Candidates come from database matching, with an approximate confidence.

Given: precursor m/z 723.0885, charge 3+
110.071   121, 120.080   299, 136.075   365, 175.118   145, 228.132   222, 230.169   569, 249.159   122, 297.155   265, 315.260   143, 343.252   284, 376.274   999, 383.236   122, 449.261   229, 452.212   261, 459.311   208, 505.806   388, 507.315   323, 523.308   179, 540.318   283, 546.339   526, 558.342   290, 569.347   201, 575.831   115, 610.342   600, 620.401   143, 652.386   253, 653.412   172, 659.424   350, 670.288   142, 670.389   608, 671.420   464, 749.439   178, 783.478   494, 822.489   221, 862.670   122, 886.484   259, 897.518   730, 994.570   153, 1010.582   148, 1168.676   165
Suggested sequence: (tmt)-LPETINLSALYLSM(ox)K(tmt)
Certainty: 99%
Modifications: a TMT 6/10/11-plex tag on the N-terminus, oxidation on M14 and a TMT 6/10/11-plex tag on K15 | Elemental formula: C93[13C]8H169N19[15N]2O28S | Monoisotopic mass: 2166.2376 Da | Explained intensity: 62% | Bonds covered: 10 of 14 | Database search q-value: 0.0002 | Order taken from the database: P2-E3, L7-A9, Y11-L12
Fragment annotation: imm. Y 136.08 | int(IN) 228.13 | tag ion 230.17 | a_1 315.26 | b_1 343.25 | y_1 376.27 | y_2-CH4SO 459.31 | y_2 523.31 | y_3-CH4SO 546.34 | b_3 569.35 | y_3 610.34 | b_4-H2O 652.39 | y_4-CH4SO 659.42 | b_4 670.39 | b_5 783.48 | y_5-CH4SO 822.49 | y_5 886.48 | b_6 897.52 | b_9 1168.68

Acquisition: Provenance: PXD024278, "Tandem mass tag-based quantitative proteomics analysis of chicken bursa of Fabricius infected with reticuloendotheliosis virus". organism=Gallus gallus. Experimental condition: strain: specific-pathogen-free chicken; material: bursa of Fabricius; fraction: 5. Protease: trypsin. The instrument in this experiment was Q Exactive Plus; ions were fragmented by HCD.